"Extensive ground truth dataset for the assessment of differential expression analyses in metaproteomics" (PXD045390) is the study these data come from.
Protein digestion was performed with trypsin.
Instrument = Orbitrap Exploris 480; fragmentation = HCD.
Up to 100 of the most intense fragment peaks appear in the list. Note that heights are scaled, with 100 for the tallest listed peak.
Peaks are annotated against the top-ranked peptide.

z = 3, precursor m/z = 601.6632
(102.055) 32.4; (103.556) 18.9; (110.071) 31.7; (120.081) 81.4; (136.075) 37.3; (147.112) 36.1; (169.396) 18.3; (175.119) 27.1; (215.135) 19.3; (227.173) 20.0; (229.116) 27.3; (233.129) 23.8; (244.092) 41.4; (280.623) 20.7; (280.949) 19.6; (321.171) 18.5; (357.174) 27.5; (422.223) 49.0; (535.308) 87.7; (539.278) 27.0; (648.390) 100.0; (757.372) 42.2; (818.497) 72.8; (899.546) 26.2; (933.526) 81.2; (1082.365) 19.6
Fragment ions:
147.112 → y1 +K
321.171 → y3 +SS
422.223 → y4 +T
535.308 → y5 +L
648.390 → y6 +L
818.497 → y8 +GL
933.526 → y9 +D
244.092 → b2 +EN
357.174 → b3 +I
757.372 → b7
539.278 → b5-18
102.055 → a1
227.173 → internal-LL
229.116 → internal-LD
Peptide candidates: {"ENIVTEALDGLLLTSSK": "99%"}
Mods: none; Molecular formula: C78H135N19O29; Monoisotopic mass: 1801.9673 Da; Mass error: +0.3 ppm; Explained intensity: 66%